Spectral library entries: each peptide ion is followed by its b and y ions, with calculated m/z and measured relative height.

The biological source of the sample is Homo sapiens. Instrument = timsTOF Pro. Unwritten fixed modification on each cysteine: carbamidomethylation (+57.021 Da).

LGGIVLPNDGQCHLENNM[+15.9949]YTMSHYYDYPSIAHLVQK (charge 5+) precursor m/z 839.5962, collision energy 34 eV
228.134 (rel. int. 530) (b3) / 312.695 (rel. int. 579) (y5++) / 341.218 (rel. int. 710) (b4) /
374.240 (rel. int. 339) (y3) / 440.287 (rel. int. 999) (b5) / 487.324 (rel. int. 293) (y4) /
496.798 (rel. int. 667) (y9++) / 553.371 (rel. int. 540) (b6) / 578.330 (rel. int. 328) (y10++) /
624.383 (rel. int. 279) (y5) / 650.424 (rel. int. 282) (b7) / 695.420 (rel. int. 268) (y6) /
717.375 (rel. int. 745) (y12++) / 798.906 (rel. int. 314) (y13++) / 808.504 (rel. int. 198) (y7) /
867.436 (rel. int. 265) (y14++) / 895.536 (rel. int. 180) (y8) / 910.952 (rel. int. 385) (y15++) /
992.589 (rel. int. 173) (y9) / 1026.996 (rel. int. 32) (y17++) / 1108.528 (rel. int. 297) (y18++) /
1122.015 (rel. int. 459) (b20++) / 1155.652 (rel. int. 275) (y10) / 1182.045 (rel. int. 318) (y19++) /
1239.067 (rel. int. 166) (y20++) / 1361.663 (rel. int. 233) (b13) / 1485.681 (rel. int. 304) (y24++)

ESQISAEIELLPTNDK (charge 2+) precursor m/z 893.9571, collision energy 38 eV
345.140 (rel. int. 367) (b3) / 376.183 (rel. int. 251) (y3) / 458.225 (rel. int. 711) (b4) /
477.230 (rel. int. 213) (y4) / 545.257 (rel. int. 312) (b5) / 574.283 (rel. int. 563) (y5) /
616.294 (rel. int. 261) (b6) / 687.367 (rel. int. 477) (y6) / 745.336 (rel. int. 999) (b7) /
800.451 (rel. int. 148) (y7) / 858.420 (rel. int. 185) (b8) / 929.494 (rel. int. 326) (y8) /
987.463 (rel. int. 264) (b9) / 1042.578 (rel. int. 216) (y9) / 1100.547 (rel. int. 182) (b10) /
1171.620 (rel. int. 292) (y10) / 1213.631 (rel. int. 38) (b11) / 1242.658 (rel. int. 213) (y11) /
1329.690 (rel. int. 175) (y12) / 1442.774 (rel. int. 165) (y13)

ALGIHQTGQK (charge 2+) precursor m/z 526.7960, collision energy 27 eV
242.150 (rel. int. 708) (b3) / 355.234 (rel. int. 682) (b4) / 433.241 (rel. int. 724) (y4) /
492.293 (rel. int. 516) (b5) / 561.299 (rel. int. 999) (y5) / 698.358 (rel. int. 583) (y6) /
778.421 (rel. int. 483) (b8) / 868.464 (rel. int. 741) (y8) / 906.479 (rel. int. 541) (b9)

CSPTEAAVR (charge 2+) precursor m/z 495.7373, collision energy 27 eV
248.070 (rel. int. 756) (b2) / 416.262 (rel. int. 657) (y4) / 545.304 (rel. int. 360) (y5) /
646.352 (rel. int. 819) (y6) / 743.405 (rel. int. 999) (y7) / 830.437 (rel. int. 234) (y8)

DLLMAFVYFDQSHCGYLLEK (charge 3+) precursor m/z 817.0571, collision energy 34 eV
229.118 (rel. int. 563) (b2) / 342.202 (rel. int. 999) (b3) / 473.243 (rel. int. 506) (b4) /
544.280 (rel. int. 240) (b5) / 617.798 (rel. int. 528) (y10++) / 691.348 (rel. int. 227) (b6) /
748.846 (rel. int. 462) (y12++) / 790.417 (rel. int. 279) (b7) / 879.911 (rel. int. 288) (y14++) /
953.446 (rel. int. 602) (y15++) / 1030.966 (rel. int. 39) (b17++) / 1054.484 (rel. int. 410) (y17++) /
1111.026 (rel. int. 454) (y18++)

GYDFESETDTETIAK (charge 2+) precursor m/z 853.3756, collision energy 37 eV
218.150 (rel. int. 225) (y2) / 221.092 (rel. int. 154) (b2) / 331.234 (rel. int. 344) (y3) /
336.119 (rel. int. 999) (b3) / 432.282 (rel. int. 617) (y4) / 483.187 (rel. int. 219) (b4) /
561.324 (rel. int. 303) (y5) / 612.230 (rel. int. 931) (b5) / 662.372 (rel. int. 141) (y6) /
699.262 (rel. int. 347) (b6) / 777.399 (rel. int. 498) (y7) / 828.305 (rel. int. 181) (b7) /
878.447 (rel. int. 238) (y8) / 929.352 (rel. int. 100) (b8) / 1007.489 (rel. int. 579) (y9) /
1044.379 (rel. int. 171) (b9) / 1094.521 (rel. int. 628) (y10) / 1145.427 (rel. int. 79) (b10) /
1223.564 (rel. int. 550) (y11) / 1274.469 (rel. int. 168) (b11) / 1370.632 (rel. int. 154) (y12) /
1485.659 (rel. int. 103) (y13)

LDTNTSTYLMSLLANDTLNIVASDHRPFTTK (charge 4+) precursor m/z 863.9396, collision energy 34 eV
330.166 (rel. int. 462) (b3) / 545.257 (rel. int. 381) (b5) / 733.336 (rel. int. 421) (b7) /
743.394 (rel. int. 716) (y13++) / 850.460 (rel. int. 121) (y15++) / 886.489 (rel. int. 364) (y7) /
964.995 (rel. int. 999) (y17++) / 1000.513 (rel. int. 456) (y18++) / 1001.516 (rel. int. 595) (y8) /
1009.484 (rel. int. 306) (b9) / 1057.055 (rel. int. 987) (y19++) / 1113.598 (rel. int. 681) (y20++)

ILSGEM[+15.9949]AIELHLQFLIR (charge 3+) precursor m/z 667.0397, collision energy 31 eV
227.175 (rel. int. 297) (b2) / 401.287 (rel. int. 321) (y3) / 520.324 (rel. int. 251) (y8++) /
548.355 (rel. int. 272) (y4) / 584.846 (rel. int. 363) (y9++) / 641.388 (rel. int. 419) (y10++) /
676.906 (rel. int. 300) (y11++) / 789.498 (rel. int. 311) (y6) / 843.456 (rel. int. 255) (y14++) /
886.972 (rel. int. 999) (y15++) / 926.557 (rel. int. 234) (y7) / 943.514 (rel. int. 290) (y16++) /
1039.641 (rel. int. 391) (y8) / 1168.684 (rel. int. 230) (y9)

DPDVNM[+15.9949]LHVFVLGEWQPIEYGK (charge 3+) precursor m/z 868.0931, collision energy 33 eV
213.087 (rel. int. 647) (b2) / 328.114 (rel. int. 469) (b3) / 367.198 (rel. int. 321) (y3) /
427.182 (rel. int. 444) (b4) / 496.240 (rel. int. 389) (y4) / 510.761 (rel. int. 376) (y8++) /
519.240 (rel. int. 820) (b9++) / 592.774 (rel. int. 999) (b10++) / 642.308 (rel. int. 635) (b11++) /
688.261 (rel. int. 308) (b6) / 698.850 (rel. int. 506) (b12++) / 706.377 (rel. int. 567) (y6) /
727.361 (rel. int. 419) (b13++) / 791.882 (rel. int. 789) (b14++) / 801.345 (rel. int. 321) (b7) /
834.436 (rel. int. 635) (y7) / 884.922 (rel. int. 395) (b15++) / 938.404 (rel. int. 419) (b8) /
948.951 (rel. int. 863) (b16++) / 1020.515 (rel. int. 487) (y8) / 1054.020 (rel. int. 752) (b18++) /
1088.548 (rel. int. 284) (y18++) / 1118.541 (rel. int. 55) (b19++) / 1138.083 (rel. int. 62) (y19++) /
1200.073 (rel. int. 697) (b20++) / 1206.579 (rel. int. 882) (y10) / 1283.609 (rel. int. 166) (b11) /
1319.663 (rel. int. 407) (y11) / 1396.693 (rel. int. 376) (b12)

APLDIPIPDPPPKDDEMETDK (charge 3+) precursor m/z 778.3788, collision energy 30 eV
397.208 (rel. int. 771) (b4) / 510.292 (rel. int. 268) (b5) / 604.261 (rel. int. 944) (y10++) /
607.345 (rel. int. 488) (b6) / 652.787 (rel. int. 802) (y11++) / 701.314 (rel. int. 739) (y12++) /
720.429 (rel. int. 653) (b7) / 752.313 (rel. int. 440) (y6) / 912.422 (rel. int. 999) (y16++) /
932.509 (rel. int. 614) (b9) / 1026.478 (rel. int. 535) (y18++) / 1131.546 (rel. int. 79) (y20++)